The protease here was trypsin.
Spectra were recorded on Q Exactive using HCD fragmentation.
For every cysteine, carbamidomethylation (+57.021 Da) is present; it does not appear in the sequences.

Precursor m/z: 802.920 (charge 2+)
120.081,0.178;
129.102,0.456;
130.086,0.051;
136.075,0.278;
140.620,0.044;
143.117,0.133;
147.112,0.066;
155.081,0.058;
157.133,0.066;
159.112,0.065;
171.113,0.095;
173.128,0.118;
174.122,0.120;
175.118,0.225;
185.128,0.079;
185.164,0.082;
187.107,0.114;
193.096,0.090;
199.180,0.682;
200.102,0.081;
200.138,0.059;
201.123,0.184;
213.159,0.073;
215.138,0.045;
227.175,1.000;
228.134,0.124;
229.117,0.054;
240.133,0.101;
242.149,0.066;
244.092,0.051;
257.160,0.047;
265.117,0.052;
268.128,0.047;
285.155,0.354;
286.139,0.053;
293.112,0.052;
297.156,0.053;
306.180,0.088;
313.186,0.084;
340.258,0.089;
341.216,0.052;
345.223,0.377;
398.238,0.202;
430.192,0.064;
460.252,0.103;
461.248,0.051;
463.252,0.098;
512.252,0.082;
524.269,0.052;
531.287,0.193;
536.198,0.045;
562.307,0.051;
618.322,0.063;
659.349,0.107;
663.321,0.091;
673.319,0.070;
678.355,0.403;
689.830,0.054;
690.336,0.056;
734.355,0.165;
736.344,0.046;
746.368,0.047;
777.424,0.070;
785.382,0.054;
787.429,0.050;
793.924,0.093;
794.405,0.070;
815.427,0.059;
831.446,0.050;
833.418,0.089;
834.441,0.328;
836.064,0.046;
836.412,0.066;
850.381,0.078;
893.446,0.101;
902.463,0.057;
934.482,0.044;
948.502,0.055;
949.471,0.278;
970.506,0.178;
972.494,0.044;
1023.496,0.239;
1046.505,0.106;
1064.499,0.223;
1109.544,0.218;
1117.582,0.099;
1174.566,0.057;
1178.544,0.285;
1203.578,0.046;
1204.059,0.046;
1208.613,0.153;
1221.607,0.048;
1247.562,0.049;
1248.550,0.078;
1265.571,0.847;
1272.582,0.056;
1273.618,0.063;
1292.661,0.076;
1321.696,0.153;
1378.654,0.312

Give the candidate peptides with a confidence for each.
ILISNDDGVFADGIR
Confidence: 99%

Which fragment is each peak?
- 175.12: y1
- 345.22: y3
- 460.25: y4
- 531.29: y5
- 678.36: y6
- 777.42: y7
- 834.44: y8
- 949.47: y9
- 1064.50: y10
- 1178.54: y11
- 1265.57: y12
- 1378.65: y13
- 689.83: y13++
- 746.37: y14++
- 227.18: b2
- 340.26: b3
- 1247.56: y12-H2O
- 1248.55: y12-NH3
- 199.18: a2
- 794.41: precursor-NH3++
- 143.12: int. GI-CO
- 171.11: int. GI
- 173.13: int. IS-CO
- 201.12: int. IS
- 244.09: int. ADG
- 286.14: int. DGI
- 430.19: int. ISND
- 120.08: immonium F
- 690.34: y13++ iso1

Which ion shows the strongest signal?
The peak at m/z 227.175 is b2: the first 2 residues (IL), charge 1+.

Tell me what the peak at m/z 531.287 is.
m/z 531.287 is y5: the last 5 residues (ADGIR), charge 1+.

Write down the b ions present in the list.
b2 and b3.

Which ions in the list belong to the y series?
y1, y3, y4, y5, y6, y7, y8, y9, y10, y11, y12, y13 and y14.